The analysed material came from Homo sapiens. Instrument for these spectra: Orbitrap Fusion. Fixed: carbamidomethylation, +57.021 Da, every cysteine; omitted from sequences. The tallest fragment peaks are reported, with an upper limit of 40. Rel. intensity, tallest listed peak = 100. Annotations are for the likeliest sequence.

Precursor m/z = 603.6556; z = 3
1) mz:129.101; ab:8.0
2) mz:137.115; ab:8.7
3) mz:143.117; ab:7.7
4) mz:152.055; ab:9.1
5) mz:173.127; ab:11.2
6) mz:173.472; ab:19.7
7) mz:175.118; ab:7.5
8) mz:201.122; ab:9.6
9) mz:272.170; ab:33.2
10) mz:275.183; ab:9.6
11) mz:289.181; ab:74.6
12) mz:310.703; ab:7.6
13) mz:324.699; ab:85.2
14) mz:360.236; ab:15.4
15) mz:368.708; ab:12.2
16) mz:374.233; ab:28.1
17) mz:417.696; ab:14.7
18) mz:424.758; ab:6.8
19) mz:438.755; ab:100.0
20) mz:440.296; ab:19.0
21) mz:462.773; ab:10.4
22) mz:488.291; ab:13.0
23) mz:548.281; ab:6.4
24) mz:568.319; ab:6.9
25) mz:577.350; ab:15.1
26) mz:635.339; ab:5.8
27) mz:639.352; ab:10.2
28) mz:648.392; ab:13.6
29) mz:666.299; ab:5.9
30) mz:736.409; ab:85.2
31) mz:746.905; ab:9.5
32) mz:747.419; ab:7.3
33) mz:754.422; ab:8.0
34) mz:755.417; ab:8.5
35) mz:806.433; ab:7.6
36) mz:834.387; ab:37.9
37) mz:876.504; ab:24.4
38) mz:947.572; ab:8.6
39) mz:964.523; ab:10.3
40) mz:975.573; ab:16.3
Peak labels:
b8^2: 438.755
b6^2: 324.699
y7-98: 736.409
b5^2: 289.181
y7: 834.387
y2: 272.170
b7^2: 374.233
b8: 876.504
b4: 440.296
b9: 975.573
b5: 577.350
y7^2: 417.696
b6: 648.392
b9^2: 488.291
y7-98^2: 368.708
y9-98: 964.523
y6-98: 639.352
a9: 947.572
y1: 175.118
y5-98: 568.319
y5: 666.299
Call: RIVAHAVEVPAVQS[Phospho]PR (confidence 99%)
Modifications: phosphorylation on S14
Elemental formula: C76H130N25O24P
Calculated mass: 1807.9458 Da
Mass error: -0.5 ppm
Explained intensity: 78%
Bond coverage: 9 of 15
Protein match: Sororin (CDCA5, Q96FF9)
Residues: 62-77
Taxon: Homo sapiens
Precursor neutral mass: 1807.945 Da
Order taken from the database: R1-A4, P10-A11, V12-S14